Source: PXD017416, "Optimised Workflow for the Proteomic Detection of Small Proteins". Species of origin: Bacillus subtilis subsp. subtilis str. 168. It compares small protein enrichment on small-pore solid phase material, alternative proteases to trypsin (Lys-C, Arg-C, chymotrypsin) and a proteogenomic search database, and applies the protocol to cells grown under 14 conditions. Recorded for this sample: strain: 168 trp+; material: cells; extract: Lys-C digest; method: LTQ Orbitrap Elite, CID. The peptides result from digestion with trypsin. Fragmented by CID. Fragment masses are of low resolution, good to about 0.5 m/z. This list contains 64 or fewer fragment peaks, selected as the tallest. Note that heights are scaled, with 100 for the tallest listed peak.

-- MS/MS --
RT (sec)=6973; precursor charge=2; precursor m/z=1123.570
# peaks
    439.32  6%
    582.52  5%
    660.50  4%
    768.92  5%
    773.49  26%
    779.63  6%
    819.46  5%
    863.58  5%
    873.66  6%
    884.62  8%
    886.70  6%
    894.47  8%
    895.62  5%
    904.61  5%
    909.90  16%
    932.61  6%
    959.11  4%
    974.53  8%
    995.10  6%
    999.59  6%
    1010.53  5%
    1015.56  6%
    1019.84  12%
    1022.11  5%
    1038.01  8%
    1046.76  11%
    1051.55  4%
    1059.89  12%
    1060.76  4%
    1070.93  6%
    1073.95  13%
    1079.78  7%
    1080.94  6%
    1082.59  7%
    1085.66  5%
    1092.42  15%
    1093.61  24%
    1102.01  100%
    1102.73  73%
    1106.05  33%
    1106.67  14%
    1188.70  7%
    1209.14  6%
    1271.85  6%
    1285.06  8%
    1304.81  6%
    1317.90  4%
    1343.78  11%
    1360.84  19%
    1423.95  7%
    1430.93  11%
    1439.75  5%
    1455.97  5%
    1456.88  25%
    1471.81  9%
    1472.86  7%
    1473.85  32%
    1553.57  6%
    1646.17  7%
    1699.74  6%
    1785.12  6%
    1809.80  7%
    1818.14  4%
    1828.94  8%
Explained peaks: 773.49 y_7, 886.70 y_8, 1015.56 y_9, 1818.14 y_16, 909.90 y_16++, 1073.95 y_20++, 1102.73 b_11, 1360.84 b_13, 1473.85 b_14, 1828.94 b_17, 1085.66 b_11-NH3, 1343.78 b_13-NH3, 1456.88 b_14-NH3
Putative peptide: [+43.0058]-GAGAETVGLRFEELPEETVAK - long shot, 35%